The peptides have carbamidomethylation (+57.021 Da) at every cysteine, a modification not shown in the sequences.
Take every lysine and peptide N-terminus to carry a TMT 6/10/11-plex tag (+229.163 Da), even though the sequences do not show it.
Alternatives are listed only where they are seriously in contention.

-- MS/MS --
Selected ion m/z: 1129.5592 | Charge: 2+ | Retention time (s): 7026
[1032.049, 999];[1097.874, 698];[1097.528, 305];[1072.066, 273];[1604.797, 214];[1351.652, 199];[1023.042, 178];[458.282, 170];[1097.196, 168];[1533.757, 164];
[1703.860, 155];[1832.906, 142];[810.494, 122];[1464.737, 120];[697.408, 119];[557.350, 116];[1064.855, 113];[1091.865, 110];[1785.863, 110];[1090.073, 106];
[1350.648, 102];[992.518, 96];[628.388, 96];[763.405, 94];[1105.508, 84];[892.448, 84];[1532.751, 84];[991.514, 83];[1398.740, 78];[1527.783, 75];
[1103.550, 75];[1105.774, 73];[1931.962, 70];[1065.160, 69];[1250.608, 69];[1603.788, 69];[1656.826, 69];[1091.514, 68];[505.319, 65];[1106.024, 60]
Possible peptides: {"VEVAS(ph)ITEEVEEEEK": "98%"}
Modified residues: phosphorylation on S5
Formula: C88[13C]8H159N18[15N]2O39P
Explained intensity: 21%
Bond coverage: 8 of 14
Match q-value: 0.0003
From protein: Antigen 332, DBL-like protein (PF3D7_1149000, Q8IHN4)
Location: 1445-1459
Protein's organism: Plasmodium falciparum
Measured neutral mass: 2257.104 Da
Explained peaks:
458.28 → b2+
505.32 → y2+
557.35 → b3+
628.39 → b4+
697.41 → b5-H3PO4+
763.41 → y4+
810.49 → b6-H3PO4+
892.45 → y5+
991.51 → y6+
992.52 → y6+ iso1
1350.65 → y9+
1532.75 → y11-H3PO4+
1603.79 → y12-H3PO4+

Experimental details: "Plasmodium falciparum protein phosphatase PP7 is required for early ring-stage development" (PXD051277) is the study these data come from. The sample derives from Plasmodium falciparum 3D7. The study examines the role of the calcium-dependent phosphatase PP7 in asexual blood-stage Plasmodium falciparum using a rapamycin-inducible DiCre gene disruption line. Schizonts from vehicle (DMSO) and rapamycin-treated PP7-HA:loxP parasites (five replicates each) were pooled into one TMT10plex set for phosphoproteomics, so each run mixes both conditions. Sample details: strain: 3D7 DiCre PP7-HA:loxP; material: schizonts (saponin-lysed parasite pellet); medium: RPMI 1640 with Albumax II in human erythrocytes; extract: SMOAC phosphopeptide enrichment, basic reversed-phase fractionation; tmt channels: vehicle (DMSO) vs rapamycin-induced PP7 disruption, 5 each; fraction: fraction 4. The digesting enzyme was trypsin. Instrument used: Orbitrap Eclipse. Fragmentation used: CID.